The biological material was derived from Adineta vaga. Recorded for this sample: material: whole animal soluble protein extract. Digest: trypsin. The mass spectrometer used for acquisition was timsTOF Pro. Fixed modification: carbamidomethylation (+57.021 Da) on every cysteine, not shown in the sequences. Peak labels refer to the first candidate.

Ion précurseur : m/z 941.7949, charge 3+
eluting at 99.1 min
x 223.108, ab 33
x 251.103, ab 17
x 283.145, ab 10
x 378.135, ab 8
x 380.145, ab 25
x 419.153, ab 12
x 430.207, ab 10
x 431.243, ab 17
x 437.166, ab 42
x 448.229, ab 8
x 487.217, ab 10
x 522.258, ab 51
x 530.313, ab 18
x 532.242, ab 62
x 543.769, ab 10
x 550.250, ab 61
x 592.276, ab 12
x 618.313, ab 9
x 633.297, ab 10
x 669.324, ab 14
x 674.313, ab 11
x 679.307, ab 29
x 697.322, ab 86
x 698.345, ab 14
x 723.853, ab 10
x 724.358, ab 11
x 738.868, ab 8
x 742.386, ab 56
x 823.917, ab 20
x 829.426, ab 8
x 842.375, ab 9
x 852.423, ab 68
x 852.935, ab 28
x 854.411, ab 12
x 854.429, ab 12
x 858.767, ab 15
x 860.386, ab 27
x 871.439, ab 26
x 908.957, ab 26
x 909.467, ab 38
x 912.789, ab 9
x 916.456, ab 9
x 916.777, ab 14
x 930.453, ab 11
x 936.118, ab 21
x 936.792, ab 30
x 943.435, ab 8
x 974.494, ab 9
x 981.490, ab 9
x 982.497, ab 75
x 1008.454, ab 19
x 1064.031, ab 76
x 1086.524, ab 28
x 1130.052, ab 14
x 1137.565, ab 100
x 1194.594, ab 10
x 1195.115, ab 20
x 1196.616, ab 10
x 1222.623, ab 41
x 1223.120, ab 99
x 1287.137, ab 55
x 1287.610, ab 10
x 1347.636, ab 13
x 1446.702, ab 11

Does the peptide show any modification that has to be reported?
No, nothing to report.

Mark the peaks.
ion	m/z
y3	431.243
y4	530.313
y6	742.386
y7	871.439
y9	1086.524
y9++	543.769
y11	1347.636
y11++	674.313
y12	1446.702
y12++	723.853
y14++	823.917
y15++	852.423
y16++	908.957
y17++	982.497
y18++	1064.031
y19++	1137.565
y21++	1222.623
y22++	1287.137
y23+++	912.789
b2	251.103
b3	380.145
b4	437.166
b5	550.250
b6	697.322
b7	860.386
y7-NH3	854.411
y8-H2O	981.490
b4-H2O	419.153
b5-H2O	532.242
b6-H2O	679.307
b7-H2O	842.375
a2	223.108
a5	522.258
a6	669.324
precursor-NH3+++	936.118
y12++ iso1	724.358
y16++ iso1	909.467
y21++ iso1	1223.120

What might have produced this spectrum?
SYEGLFYFLGSIVNFSQEPDVHFK (99%)